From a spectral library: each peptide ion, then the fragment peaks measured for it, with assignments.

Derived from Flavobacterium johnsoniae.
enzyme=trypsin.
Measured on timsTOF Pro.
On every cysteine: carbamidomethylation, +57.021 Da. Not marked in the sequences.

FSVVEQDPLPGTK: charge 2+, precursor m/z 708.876
235.105: 10% = b2
316.164: 44% = b3-H2O
334.175: 20% = b3
361.164: 7%
371.198: 12%
384.229: 8% = y4-H2O
402.237: 85% = y4
405.253: 12% = a4
415.225: 13%
433.246: 18% = b4
445.249: 13%
458.236: 22%
473.219: 7%
544.264: 8%
562.287: 20% = b5
570.253: 9%
571.319: 13%
591.827: 12% = y11 2+
602.280: 9%
612.371: 83% = y6
682.341: 8%
690.344: 11% = b6
700.365: 19% = precursor-NH3 2+
727.400: 49% = y7
805.375: 18% = b7
829.400: 13%
838.430: 18% = y8-NH3
855.458: 61% = y8
909.449: 10%
916.440: 40%
966.494: 16% = y9-H2O
984.498: 100% = y9
1015.515: 9% = b9
1029.536: 8%
1056.517: 16%
1083.568: 83% = y10
1182.626: 13% = y11
1203.548: 9%
1352.675: 20%
1416.733: 59% = precursor
Confidence: 0.99